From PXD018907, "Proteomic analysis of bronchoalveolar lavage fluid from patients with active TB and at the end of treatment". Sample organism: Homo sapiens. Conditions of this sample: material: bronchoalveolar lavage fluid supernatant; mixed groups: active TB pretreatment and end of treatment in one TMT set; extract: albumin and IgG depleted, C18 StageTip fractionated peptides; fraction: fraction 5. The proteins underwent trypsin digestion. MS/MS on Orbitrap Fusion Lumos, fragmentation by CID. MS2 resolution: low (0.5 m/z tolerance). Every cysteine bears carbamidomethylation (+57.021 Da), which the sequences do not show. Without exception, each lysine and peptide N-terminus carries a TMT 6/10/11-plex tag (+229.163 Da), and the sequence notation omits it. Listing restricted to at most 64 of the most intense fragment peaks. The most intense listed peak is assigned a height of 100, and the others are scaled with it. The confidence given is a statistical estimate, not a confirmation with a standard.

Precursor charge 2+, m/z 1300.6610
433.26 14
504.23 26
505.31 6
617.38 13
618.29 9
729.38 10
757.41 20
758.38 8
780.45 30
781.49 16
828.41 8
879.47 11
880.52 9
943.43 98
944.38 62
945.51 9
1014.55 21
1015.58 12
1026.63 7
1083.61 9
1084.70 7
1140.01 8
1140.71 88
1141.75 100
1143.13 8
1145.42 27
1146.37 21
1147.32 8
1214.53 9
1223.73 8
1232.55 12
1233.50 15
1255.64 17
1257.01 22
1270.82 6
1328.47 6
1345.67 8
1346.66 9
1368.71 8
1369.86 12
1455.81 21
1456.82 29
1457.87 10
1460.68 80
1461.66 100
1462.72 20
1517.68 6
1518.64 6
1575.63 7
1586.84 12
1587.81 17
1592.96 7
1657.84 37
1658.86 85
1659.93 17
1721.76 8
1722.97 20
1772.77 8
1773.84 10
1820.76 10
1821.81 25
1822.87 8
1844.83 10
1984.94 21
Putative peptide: IMN(-nh3)GEADAMSLDGGFVYIAGK
Confidence: 70%
Fragment ions: 943.43 = b7+, 1140.71 = y9+, 1460.68 = b12+, 944.38 = b7+ isotope, 1657.84 = y14+, 780.45 = y5+, 1145.42 = b9+, 504.23 = y3+, 1014.55 = b8+, 1146.37 = b9+ isotope, 1455.81 = y12+, 757.41 = b5+, 1255.64 = y10+, 781.49 = y5+ isotope, 433.26 = y2+, 617.38 = y4+, 1232.55 = b10+, 1015.58 = b8+ isotope, 1586.84 = y13+, 879.47 = y6+, 729.38 = a5+, 1773.84 = y15+ isotope, 1820.76 = b16+, 1083.61 = y8+, 1214.53 = b10-H2O+, 1368.71 = y11+, 1345.67 = b11+, 828.41 = b6+, 758.38 = b5+ isotope, 1721.76 = b15+, 1772.77 = y15+, 1026.63 = y7+, 1084.70 = y8+ isotope, 1518.64 = b13+ isotope, 1328.47 = b11-NH3+, 1517.68 = b13+, 505.31 = y3+ isotope